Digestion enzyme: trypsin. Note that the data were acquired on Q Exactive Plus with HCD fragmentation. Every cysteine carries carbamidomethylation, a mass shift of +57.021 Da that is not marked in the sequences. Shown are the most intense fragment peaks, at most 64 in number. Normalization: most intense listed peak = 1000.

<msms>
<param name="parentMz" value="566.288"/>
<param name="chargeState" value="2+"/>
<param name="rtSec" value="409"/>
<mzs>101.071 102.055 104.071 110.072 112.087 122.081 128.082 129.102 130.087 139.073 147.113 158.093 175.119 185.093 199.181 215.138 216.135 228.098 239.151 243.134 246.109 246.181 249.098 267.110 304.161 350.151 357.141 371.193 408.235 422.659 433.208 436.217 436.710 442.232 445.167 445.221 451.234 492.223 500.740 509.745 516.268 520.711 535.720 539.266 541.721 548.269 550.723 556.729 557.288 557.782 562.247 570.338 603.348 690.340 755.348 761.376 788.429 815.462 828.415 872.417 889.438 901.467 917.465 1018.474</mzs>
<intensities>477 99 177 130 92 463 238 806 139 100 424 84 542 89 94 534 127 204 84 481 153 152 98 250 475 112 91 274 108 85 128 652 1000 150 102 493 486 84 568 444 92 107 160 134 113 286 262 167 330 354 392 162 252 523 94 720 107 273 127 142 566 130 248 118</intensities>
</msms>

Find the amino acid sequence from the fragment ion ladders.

Precursor m/z = 566.288, charge = 2+, neutral mass = 1130.561 Da.

From the C-terminus, the y series, with water plus one proton (19.018) as its origin:
y1 175.119: +156.101 = R
y2 304.161: +129.042 = E
y3 433.208: +129.047 = E
y4 562.247: +129.039 = E
y5 690.340: +128.093 = K
y6 761.376: +71.036 = A
y7 889.438: +128.062 = Q
y8 1018.474: +129.036 = E
MH+ minus the last y ion: 113.09 = L/I

b ions read from the N-terminal end; the starting point is a proton (1.007):
b2 243.134: +242.127 = a gap, perhaps E + L/I, or K + N
b3 371.193: +128.059 = Q
b4 442.232: +71.039 = A
b 828.415: +386.183 = a gap of unknown composition
From: last b ion; to: whole peptide (MH+ - H2O); difference: 285.14 = a gap, perhaps E + R, or V + W

Peptide matched to the spectrum: LEQAKEEER, computed mass 1130.557 Da. The masses do not tell L from I, so that choice is not read from the ladders.

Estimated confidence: high, 99%
Ions assigned:
101.071: Imm-Q
102.055: Imm-E
112.087: Imm-R-NH3
158.093: y1-NH3
175.119: y1
215.138: a2
243.134: b2
304.161: y2
371.193: b3
433.208: y3
436.217: y7-H2O^2
436.710: y7-NH3^2
442.232: b4
445.221: y7^2
500.740: y8-H2O^2
509.745: y8^2
557.288: precursor-H2O^2
557.782: precursor-NH3^2
562.247: y4
690.340: y5
761.376: y6
828.415: b7
872.417: y7-NH3
889.438: y7
1018.474: y8